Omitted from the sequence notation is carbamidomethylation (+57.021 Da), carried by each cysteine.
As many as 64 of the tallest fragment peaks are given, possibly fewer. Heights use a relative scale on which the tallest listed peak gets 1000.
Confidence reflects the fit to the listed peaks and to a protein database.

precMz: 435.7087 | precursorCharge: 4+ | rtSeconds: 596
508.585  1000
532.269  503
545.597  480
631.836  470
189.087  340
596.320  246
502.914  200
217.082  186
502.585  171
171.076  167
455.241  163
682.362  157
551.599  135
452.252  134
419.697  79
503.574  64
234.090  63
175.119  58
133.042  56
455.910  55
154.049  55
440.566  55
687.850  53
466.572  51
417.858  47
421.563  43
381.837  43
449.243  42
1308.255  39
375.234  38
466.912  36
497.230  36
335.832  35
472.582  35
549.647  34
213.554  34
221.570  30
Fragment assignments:
133.042	imm(C(cam))
175.119	y1
189.087	a2
217.082	b2
375.234	y3
421.563	y11^3
452.252	y8^2
455.241	y12^3
508.585	y13^3
532.269	y9^2
551.599	y14^3
596.320	y10^2
631.836	y11^2
682.362	y12^2
Putative peptide: SECTAKCGERSVVTR
How sure: high
Not ruled out: n/a
Mods: only the fixed ones
Calculated mass: 1738.8091 Da
Share of listed intensity explained: 65%
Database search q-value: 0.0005
Source protein: ADAMTS-like protein 2 (Adamtsl2, Q7TSK7)
Taxon: Mus musculus
Cleavage: one end was not made by the enzyme
Order not fixed by the main ion series: G8-V12, V13-T14

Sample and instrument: Sampled organism(s): Mus musculus. The sample was digested using chymotrypsin. Measured on Q Exactive (HCD).